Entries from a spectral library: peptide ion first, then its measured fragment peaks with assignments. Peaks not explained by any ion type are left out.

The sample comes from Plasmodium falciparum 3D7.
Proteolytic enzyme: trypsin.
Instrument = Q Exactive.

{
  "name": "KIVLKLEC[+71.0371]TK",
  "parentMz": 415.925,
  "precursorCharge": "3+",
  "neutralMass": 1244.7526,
  "peakList": [[101.108,5,"a1"],[102.055,3,"immonium E"],[129.102,100,"y1-H2O"],[130.086,7,"y1-NH3"],[147.113,10,"y1"],[214.191,2,"a2"],[224.176,3,"b2-H2O"],[225.160,8,"b2-NH3"],[230.150,3,"y2-H2O"],[242.186,7,"b2"],[248.161,7,"y2"],[324.228,6,"b3-NH3"],[341.255,2,"b3"],[371.229,1,"internal KLE"],[422.207,12,"y3"],[426.344,2,"a4"],[436.327,1,"b4-H2O"],[454.339,4,"b4"],[533.239,4,"y4-H2O"],[551.250,13,"y4"],[664.333,19,"y5"],[775.401,4,"y6-NH3"],[792.428,17,"y6"],[905.513,13,"y7"],[1004.581,5,"y8"],[1117.667,2,"y9"]]
}
ID confidence: 90%

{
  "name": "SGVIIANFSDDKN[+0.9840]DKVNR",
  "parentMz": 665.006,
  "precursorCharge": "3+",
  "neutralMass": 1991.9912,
  "peakList": [[145.061,7,"b2"],[175.119,34,"y1"],[244.129,100,"b3"],[270.181,6,"internal GVI"],[289.161,12,"y2"],[299.171,13,"internal IAN"],[329.218,16,"a4"],[333.156,8,"internal ANF"],[357.212,23,"b4"],[388.230,10,"y3"],[516.326,38,"y4"],[631.350,43,"y5"],[729.356,7,"y6-NH3"],[746.379,55,"y6"],[874.474,23,"y7"],[989.505,18,"y8"],[1104.526,9,"y9"],[1191.557,32,"y10"],[1338.629,16,"y11"],[1435.638,8,"y12-NH3"],[1452.671,25,"y12"],[1505.696,8,"y13-H2O"],[1523.707,48,"y13"],[1636.790,34,"y14"],[1749.869,10,"y15"]]
}
ID confidence: 99%

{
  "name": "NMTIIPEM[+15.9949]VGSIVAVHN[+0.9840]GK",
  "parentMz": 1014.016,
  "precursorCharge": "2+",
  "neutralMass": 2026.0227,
  "peakList": [[147.113,10,"y1"],[183.149,2,"internal IP-CO"],[187.144,8,"internal TI-CO"],[197.128,3,"internal TI-H2O"],[199.108,3,"internal PE-CO"],[201.123,13,"internal SI"],[204.134,5,"y2"],[211.144,2,"internal IP"],[215.139,10,"internal TI"],[218.096,10,"a2"],[227.103,7,"internal PE"],[229.064,5,"b2-NH3"],[246.091,44,"b2"],[253.093,3,"internal HN[+0.9840]"],[319.143,3,"a3"],[319.161,13,"y3"],[328.223,2,"internal TII"],[329.128,100,"b3-H2O"],[347.139,32,"b3"],[374.138,12,"internal PEM[+15.9949]"],[438.210,6,"y4-H2O"],[442.213,72,"b4-H2O"],[456.221,18,"y4"],[473.207,7,"internal PEM[+15.9949]V"],[530.227,3,"internal PEM[+15.9949]VG"],[573.309,5,"b5"],[617.259,3,"internal PEM[+15.9949]VGS"],[626.326,12,"y6"],[725.394,8,"y7"],[838.477,2,"y8"],[925.510,3,"y9"],[982.532,10,"y10"],[1081.600,5,"y11"],[1164.641,3,"y12-CH4SO"],[1228.638,3,"y12"],[1390.734,48,"y14-CH4SO"],[1436.719,7,"y14-H2O"],[1454.732,59,"y14"],[1503.817,7,"y15-CH4SO"],[1567.813,7,"y15"]]
}
ID confidence: 99%

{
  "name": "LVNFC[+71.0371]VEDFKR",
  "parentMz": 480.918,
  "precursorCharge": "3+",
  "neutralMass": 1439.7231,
  "peakList": [[102.056,3,"immonium E"],[112.088,1,"immonium R-NH3"],[120.082,60,"immonium F"],[158.093,2,"y1-NH3"],[175.120,35,"y1"],[185.166,100,"a2"],[186.125,1,"internal VN-CO"],[201.124,2,"internal VE-CO"],[213.161,18,"b2"],[214.120,12,"internal VN"],[229.119,2,"internal VE"],[234.125,58,"internal NF-CO"],[245.079,2,"internal ED"],[246.129,14,"internal C[+71.0371]V-CO"],[262.120,11,"internal NF"],[274.124,4,"internal C[+71.0371]V"],[276.172,2,"internal FK"],[286.189,3,"y2-NH3"],[294.129,10,"internal FC[+71.0371]-CO"],[303.216,7,"y2"],[322.124,7,"internal FC[+71.0371]"],[327.205,4,"b3"],[344.145,2,"internal VED"],[361.189,3,"internal VNF"],[403.165,2,"internal C[+71.0371]VE"],[433.258,3,"y3-NH3"],[436.168,9,"internal NFC[+71.0371]"],[450.285,33,"y3"],[518.193,2,"internal C[+71.0371]VED"],[547.302,2,"y4-H2O"],[565.313,20,"y4"],[676.346,10,"y5-H2O"],[694.356,44,"y5"],[775.413,2,"y6-H2O"],[793.425,48,"y6"],[949.461,2,"y7-H2O"],[950.445,4,"y7-NH3"],[967.473,60,"y7"],[1114.542,13,"y8"],[1211.556,2,"y9-NH3"],[1228.585,4,"y9"]]
}
ID confidence: 90%